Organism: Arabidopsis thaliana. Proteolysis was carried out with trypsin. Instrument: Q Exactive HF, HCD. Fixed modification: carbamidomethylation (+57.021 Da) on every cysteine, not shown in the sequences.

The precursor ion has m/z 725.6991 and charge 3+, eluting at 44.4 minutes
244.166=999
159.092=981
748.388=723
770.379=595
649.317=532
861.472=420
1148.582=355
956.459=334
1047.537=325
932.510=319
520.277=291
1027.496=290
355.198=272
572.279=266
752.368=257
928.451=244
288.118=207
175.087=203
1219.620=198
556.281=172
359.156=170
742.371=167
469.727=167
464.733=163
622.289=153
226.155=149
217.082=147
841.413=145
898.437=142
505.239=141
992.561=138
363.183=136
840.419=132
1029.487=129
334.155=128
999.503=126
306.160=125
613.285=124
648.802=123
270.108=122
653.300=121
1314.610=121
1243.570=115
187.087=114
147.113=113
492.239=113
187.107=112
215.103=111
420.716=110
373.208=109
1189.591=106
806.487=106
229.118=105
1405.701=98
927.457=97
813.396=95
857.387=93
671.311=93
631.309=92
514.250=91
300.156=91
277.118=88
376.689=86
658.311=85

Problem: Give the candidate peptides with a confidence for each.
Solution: VDSRNPTWATDALVEFEPK - 99%

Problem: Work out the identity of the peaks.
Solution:
y1 147.113
imm W 159.092
y3++ 187.107
b2 215.103
int TD 217.082
y2-H2O 226.155
int VE 229.118
y2 244.166
int ATD-H2O 270.108
int EF 277.118
int ATD 288.118
int DAL 300.156
y3-H2O 355.198
int ATDA 359.156
y3 373.208
b7-H2O++ 376.689
b8-H2O++ 469.727
b9++ 514.250
y4 520.277
b5 572.279
b11-H2O++ 613.285
b11++ 622.289
y5-H2O 631.309
b12-H2O++ 648.802
y5 649.317
y6 748.388
b7-H2O 752.368
b7 770.379
y7 861.472
y8 932.510
b8 956.459
a9 999.503
b9 1027.496
y9 1047.537
y10 1148.582
y11 1219.620
b11 1243.570
b12 1314.610
y12 1405.701

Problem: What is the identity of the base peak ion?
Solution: m/z 244.166 is due to y2, that is, the last 2 residues (PK), charge 1+.

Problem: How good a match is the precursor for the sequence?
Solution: The calculated value is m/z 725.6954, and the resulting error is +5.1 ppm.

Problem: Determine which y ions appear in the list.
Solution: y1, y2, y3, y4, y5, y6, y7, y8, y9, y10, y11 and y12.

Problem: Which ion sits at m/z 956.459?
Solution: m/z 956.459 is labelled b8, which refers to the first 8 residues (VDSRNPTW), charge 1+.